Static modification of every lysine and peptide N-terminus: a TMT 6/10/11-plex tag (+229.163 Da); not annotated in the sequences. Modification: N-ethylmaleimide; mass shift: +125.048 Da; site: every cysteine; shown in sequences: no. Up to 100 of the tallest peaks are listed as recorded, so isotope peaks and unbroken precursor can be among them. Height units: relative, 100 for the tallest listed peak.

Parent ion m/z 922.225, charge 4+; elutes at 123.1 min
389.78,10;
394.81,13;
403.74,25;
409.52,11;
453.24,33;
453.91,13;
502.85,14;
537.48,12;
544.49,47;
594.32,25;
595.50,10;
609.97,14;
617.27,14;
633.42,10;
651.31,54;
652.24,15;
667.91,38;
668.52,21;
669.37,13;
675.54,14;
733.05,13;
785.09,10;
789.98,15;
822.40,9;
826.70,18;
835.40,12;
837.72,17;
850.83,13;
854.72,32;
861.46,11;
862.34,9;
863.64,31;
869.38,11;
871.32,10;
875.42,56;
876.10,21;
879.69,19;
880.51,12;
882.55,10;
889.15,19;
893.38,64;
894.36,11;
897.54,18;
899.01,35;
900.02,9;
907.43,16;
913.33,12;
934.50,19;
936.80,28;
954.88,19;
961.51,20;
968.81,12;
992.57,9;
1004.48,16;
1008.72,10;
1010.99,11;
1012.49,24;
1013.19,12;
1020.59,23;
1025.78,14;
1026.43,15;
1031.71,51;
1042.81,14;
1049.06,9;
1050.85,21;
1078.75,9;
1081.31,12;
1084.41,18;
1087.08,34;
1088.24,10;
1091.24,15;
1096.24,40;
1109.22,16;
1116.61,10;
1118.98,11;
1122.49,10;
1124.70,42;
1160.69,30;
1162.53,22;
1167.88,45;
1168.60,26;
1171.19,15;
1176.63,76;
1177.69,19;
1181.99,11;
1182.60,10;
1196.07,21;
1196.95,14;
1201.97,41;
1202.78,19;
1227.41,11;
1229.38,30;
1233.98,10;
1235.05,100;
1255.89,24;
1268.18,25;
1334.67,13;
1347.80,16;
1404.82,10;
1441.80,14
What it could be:
1. MLPTYVCATPDGTEKGDFLALDLGGTNFR [99%]
PTMs: only the fixed ones | Formula: C159[13C]8H259N37[15N]2O50S2 | Bonds covered: 12 of 28 | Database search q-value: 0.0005 | From protein: Hexokinase-2 (Hk2, O08528) | Protein's organism: Mus musculus | Precursor neutral mass: 3684.871 Da | Stretches of unproven order: M1-Y5, P10-K15, L19-A20, L21-L23, G25-R29
Fragment assignments: 594.32 -> y5 | 651.31 -> y6 | 992.57 -> y9 | 1176.63 -> y11 | 1227.41 -> y21^2 | 835.40 -> b5 | 934.50 -> b6 | 1162.53 -> b7 | 1334.67 -> b9 | 1096.24 -> b15^2 | 1124.70 -> b16^2 | 1181.99 -> b17^2 | 1255.89 -> b18^2 | 1347.80 -> b20^2 | 861.46 -> y8-H2O | 1087.08 -> b15-H2O^2 | 595.50 -> y5 iso1 | 652.24 -> y6 iso1 | 1177.69 -> y11 iso1

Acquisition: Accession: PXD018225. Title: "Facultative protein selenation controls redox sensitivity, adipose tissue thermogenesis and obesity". In terms of species, the sample is from Mus musculus. Protease: trypsin. Fragmentation: CID; instrument: LTQ Orbitrap Velos. Fragment tolerance: 0.5 m/z.